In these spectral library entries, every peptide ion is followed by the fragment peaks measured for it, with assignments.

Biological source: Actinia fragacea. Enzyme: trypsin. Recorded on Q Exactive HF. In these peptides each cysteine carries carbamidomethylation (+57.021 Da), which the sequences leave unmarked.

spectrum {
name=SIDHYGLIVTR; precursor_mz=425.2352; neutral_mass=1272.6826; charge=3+
m/z, Intensity, Ion
101.07, 11, 
104.05, 21, 
110.07, 18, imm H
120.08, 39, 
129.10, 32, 
130.09, 22, 
132.10, 20, 
136.08, 100, imm Y
143.12, 10, 
147.11, 42, 
173.13, 40, a2
175.12, 22, y1
182.09, 10, 
199.18, 10, 
201.12, 15, b2
207.11, 70, 
235.11, 10, 
242.15, 12, 
253.09, 22, 
260.20, 17, 
262.12, 9, 
276.17, 20, y2
355.23, 12, 
368.20, 15, 
373.28, 15, 
375.23, 58, y3
391.23, 10, 
442.24, 15, 
458.20, 26, 
486.36, 14, 
488.32, 19, y4
541.31, 12, 
596.41, 9, 
597.39, 17, 
614.42, 25, 
619.29, 11, 
658.42, 15, y6
673.29, 18, b6
786.37, 13, b7
821.48, 17, y7
}
P(correct): 0.99

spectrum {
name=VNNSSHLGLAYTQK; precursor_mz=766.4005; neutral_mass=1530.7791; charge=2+
m/z, Intensity, Ion
101.07, 20, imm Q
110.07, 29, imm H
129.10, 34, y1-H2O
136.07, 36, imm Y
147.08, 16, 
147.11, 30, y1
169.10, 19, 
175.12, 30, 
210.40, 28, 
210.44, 17, 
214.12, 22, b2
237.13, 29, 
257.16, 17, y2-H2O
258.09, 57, 
258.14, 25, y2-NH3
262.15, 23, 
273.12, 19, 
275.17, 21, y2
298.14, 19, 
336.20, 21, 
376.22, 19, y3
397.21, 30, 
447.19, 34, 
449.28, 20, 
450.29, 28, 
494.17, 100, 
539.28, 19, y4
549.35, 44, 
565.22, 23, 
581.20, 19, 
620.39, 22, 
633.29, 24, 
639.28, 17, b6
716.86, 18, y13(2+)
752.36, 17, b7
757.34, 17, 
757.88, 24, precursor-NH3(2+)
780.42, 39, y7
873.45, 16, 
993.50, 21, b10
}
P(correct): 0.99

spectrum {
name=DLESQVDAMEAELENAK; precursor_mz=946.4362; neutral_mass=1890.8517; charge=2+
m/z, Intensity, Ion
102.05, 11, imm E
102.78, 8, 
139.71, 9, 
147.11, 11, y1
201.12, 76, a2
207.22, 11, 
207.23, 9, 
210.84, 40, 
210.85, 10, 
216.10, 36, int. SQ
217.08, 12, int. ES
229.12, 61, b2
239.33, 9, 
327.13, 16, 
332.19, 21, y3
358.16, 45, b3
362.28, 10, 
373.17, 10, 
426.19, 11, 
428.07, 16, 
430.19, 12, int. SQVD
444.21, 21, y4-NH3
555.24, 13, b5-H2O
574.32, 28, y5
592.60, 11, 
672.32, 12, b6
703.36, 18, y6
774.39, 26, y7
903.43, 36, y8
1034.48, 43, y9
1035.47, 18, 
1091.57, 12, 
1105.51, 45, y10
1220.54, 100, y11
1319.61, 69, y12
1373.73, 21, 
1447.65, 13, y13
1534.69, 23, y14
1652.35, 10, 
1826.24, 13, 
}
P(correct): 0.99

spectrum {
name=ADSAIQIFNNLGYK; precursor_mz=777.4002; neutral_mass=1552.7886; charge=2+
m/z, Intensity, Ion
104.05, 23, 
120.08, 93, imm F
129.10, 26, y1-H2O
136.08, 51, imm Y
147.11, 37, y1
159.09, 79, 
175.12, 35, 
183.15, 23, 
186.09, 48, 
187.07, 33, b2
197.13, 34, 
210.41, 34, 
217.08, 27, 
229.12, 27, 
242.15, 57, int. IQ
245.08, 78, 
256.09, 71, b3-H2O
274.10, 52, b3
300.13, 32, 
327.13, 100, b4-H2O
334.15, 23, 
345.14, 82, b4
367.20, 44, y3
387.09, 60, 
392.14, 31, 
472.18, 27, 
480.28, 29, y4
676.34, 89, 
708.36, 41, y6
747.37, 30, 
848.42, 82, 
855.43, 88, y7
863.40, 24, 
968.52, 81, y8
977.46, 67, 
1079.55, 54, y9-NH3
1096.58, 72, y9
1141.57, 35, 
1163.54, 45, 
1172.60, 40, 
}
P(correct): 0.99

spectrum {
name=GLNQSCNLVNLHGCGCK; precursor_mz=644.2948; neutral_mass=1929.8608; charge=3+
m/z, Intensity, Ion
101.07, 33, imm Q
110.07, 8, imm H
129.10, 11, y1-H2O
132.08, 15, 
143.12, 63, a2
147.11, 7, y1
171.11, 20, b2
198.09, 15, 
213.09, 8, 
216.10, 12, 
226.08, 10, 
243.11, 18, 
248.07, 8, 
275.08, 8, int. GCG
285.15, 8, b3
308.13, 8, 
309.12, 18, 
326.14, 18, 
327.13, 7, 
344.16, 14, 
366.70, 8, 
435.23, 36, 
473.20, 9, y8(2+)
522.74, 12, y9(2+)
527.77, 10, 
538.22, 9, 
576.24, 9, 
581.21, 32, y5
635.31, 13, 
635.81, 14, 
716.31, 8, y12(2+)
718.27, 29, y6
732.40, 100, 
759.83, 14, y13(2+)
831.36, 9, y7
944.48, 55, 
945.40, 25, y8
1044.47, 22, y9
1072.54, 8, 
1271.59, 8, y11
}
P(correct): 0.99